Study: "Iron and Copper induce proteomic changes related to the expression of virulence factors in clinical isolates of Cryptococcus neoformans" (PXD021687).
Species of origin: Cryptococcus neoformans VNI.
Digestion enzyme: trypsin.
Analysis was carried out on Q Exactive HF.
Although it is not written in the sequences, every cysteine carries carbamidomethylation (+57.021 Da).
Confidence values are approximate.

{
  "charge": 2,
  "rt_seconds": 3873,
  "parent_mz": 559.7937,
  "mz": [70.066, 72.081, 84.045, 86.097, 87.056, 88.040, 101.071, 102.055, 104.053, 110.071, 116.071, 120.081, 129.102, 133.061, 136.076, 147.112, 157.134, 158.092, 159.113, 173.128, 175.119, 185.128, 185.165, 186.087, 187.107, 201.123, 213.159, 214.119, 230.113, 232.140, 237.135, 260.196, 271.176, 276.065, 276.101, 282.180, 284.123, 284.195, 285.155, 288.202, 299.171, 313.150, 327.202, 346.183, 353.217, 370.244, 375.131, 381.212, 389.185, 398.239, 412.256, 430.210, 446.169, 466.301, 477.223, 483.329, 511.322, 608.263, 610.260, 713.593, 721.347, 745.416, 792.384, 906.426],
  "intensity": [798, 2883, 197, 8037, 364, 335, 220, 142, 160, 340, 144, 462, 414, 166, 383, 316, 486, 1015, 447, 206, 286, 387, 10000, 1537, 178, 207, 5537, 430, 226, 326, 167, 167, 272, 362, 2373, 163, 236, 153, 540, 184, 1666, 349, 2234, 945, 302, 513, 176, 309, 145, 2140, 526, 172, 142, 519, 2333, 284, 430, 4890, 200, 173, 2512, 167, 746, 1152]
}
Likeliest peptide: LVNALMMNGR 0.99
PTMs: none
Calculated mass: 1117.5736 Da
Precursor mass error: -0.7 ppm
Cleavages seen: 8 of 9
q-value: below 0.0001
From protein: Small subunit ribosomal protein S5 (CNAG_01990, J9VZS2)
Protein's organism: Cryptococcus neoformans
Ions assigned:
ion	m/z
a2	185.165
Imm-L/I	86.097
b2	213.159
y5	608.263
Imm-V	72.081
y6	721.347
y4	477.223
b3	327.202
b4	398.239
internal NAL	299.171
internal NA	186.087
y8	906.426
y1-NH3	158.092
y3	346.183
y7	792.384
internal VNA	285.155
a4	370.244
internal AL-CO	157.134
internal VN	214.119
b5	511.322
internal AL	185.128
Imm-N	87.056
y2	232.140
b4-NH3	381.212
y1	175.119
a5	483.329
internal NALM	430.210
Imm-M	104.053